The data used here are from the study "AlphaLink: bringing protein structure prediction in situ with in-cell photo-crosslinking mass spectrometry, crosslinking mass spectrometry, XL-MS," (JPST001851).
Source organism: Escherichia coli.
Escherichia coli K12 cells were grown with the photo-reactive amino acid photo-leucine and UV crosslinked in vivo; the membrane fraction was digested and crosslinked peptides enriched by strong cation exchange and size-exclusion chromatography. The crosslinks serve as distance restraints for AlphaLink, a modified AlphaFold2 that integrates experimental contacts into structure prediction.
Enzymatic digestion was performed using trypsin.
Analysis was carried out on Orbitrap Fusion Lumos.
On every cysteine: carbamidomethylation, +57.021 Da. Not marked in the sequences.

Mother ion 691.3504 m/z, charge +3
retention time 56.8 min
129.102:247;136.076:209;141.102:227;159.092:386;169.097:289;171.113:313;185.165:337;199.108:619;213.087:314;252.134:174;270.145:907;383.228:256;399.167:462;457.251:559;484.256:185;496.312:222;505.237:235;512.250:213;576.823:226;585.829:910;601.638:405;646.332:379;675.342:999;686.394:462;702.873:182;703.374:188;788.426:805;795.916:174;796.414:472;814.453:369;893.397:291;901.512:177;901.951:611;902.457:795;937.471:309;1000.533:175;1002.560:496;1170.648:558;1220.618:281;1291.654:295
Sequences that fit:
- TPAPDWLAGYWQTKGPQR	0.99
Calculated monoisotopic mass: 2071.0276 Da | Error: +0.9 ppm | Backbone bonds with an ion: 10 of 17 | Protein: Uncharacterized lipoprotein YedD (yedD, P31063) | Position in protein: 28-45 | Neutral mass: 2071.029 Da | Order taken from the database: T1-P2, P4-D5, G9-Y10, T13-K14, G15-R18
Ion assignments: 136.076 [immonium Y] | 141.102 [internal PA-CO] | 159.092 [immonium W] | 169.097 [internal PA] | 171.113 [a(2)+] | 199.108 [b(2)+] | 213.087 [internal PD] | 252.134 [b(3)-H2O+] | 270.145 [b(3)+] | 399.167 [internal PDW] | 457.251 [y(4)+] | 512.250 [internal PDWL] | 601.638 [y(15)+++] | 646.332 [y(11)++] | 686.394 [y(6)+] | 702.873 [y(12)++] | 703.374 [y(12)++ isotope] | 795.916 [y(13)++] | 814.453 [y(7)+] | 901.951 [y(15)++] | 902.457 [y(15)++ isotope] | 937.471 [y(16)++] | 1000.533 [y(8)+] | 1220.618 [y(10)+] | 1291.654 [y(11)+]